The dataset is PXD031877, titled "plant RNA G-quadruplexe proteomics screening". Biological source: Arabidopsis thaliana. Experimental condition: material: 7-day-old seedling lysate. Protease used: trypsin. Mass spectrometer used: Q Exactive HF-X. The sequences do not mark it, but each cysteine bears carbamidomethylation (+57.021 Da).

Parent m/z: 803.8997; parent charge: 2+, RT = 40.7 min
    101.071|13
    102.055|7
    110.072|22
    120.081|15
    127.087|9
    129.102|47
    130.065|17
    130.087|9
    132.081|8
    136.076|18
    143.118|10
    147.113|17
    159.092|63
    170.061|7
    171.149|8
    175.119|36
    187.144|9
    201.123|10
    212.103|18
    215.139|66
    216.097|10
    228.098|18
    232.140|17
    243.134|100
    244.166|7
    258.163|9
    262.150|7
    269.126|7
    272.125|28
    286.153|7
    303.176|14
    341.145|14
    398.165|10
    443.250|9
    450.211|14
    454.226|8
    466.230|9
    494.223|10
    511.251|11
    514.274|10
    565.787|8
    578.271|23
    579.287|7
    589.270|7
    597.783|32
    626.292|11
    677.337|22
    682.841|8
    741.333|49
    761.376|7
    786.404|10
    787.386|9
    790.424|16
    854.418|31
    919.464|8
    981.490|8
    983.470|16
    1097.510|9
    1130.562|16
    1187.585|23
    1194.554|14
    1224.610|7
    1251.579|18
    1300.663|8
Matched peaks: b2 = 243.134; a2 = 215.139; y6 = 741.333; y1 = 175.119; y10++ = 597.783; y7 = 854.418; y5 = 578.271; y11-CH4SO = 1187.585; y6-CH4SO = 677.337; y11 = 1251.579; immonium Y = 136.076; int. PN = 212.103; y2 = 232.140; y10-CH4SO = 1130.562; y8 = 983.470; y7-CH4SO = 790.424; y10 = 1194.554; y3 = 303.176; int. PNE = 341.145; y4 = 450.211; immonium Q = 101.071; y11++ = 626.292; int. GPNE = 398.165; y5-CH4SO = 514.274; y9 = 1097.510; y12-CH4SO = 1300.663; y8-CH4SO = 919.464; int. PNEL = 454.226; y12++ = 682.841; immonium E = 102.055; y10-NH3++ = 589.270; y3-NH3 = 286.153; int. GPN = 269.126
Leading candidate: IELGPNELYQM(ox)AGR, secure, 99%
Modified residues: oxidation on M11
Chemical formula: C69H111N19O23S
Bonds covered: 12 of 13
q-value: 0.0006
Precursor neutral mass: 1605.785 Da
Residues whose order the peaks leave open: I1-E2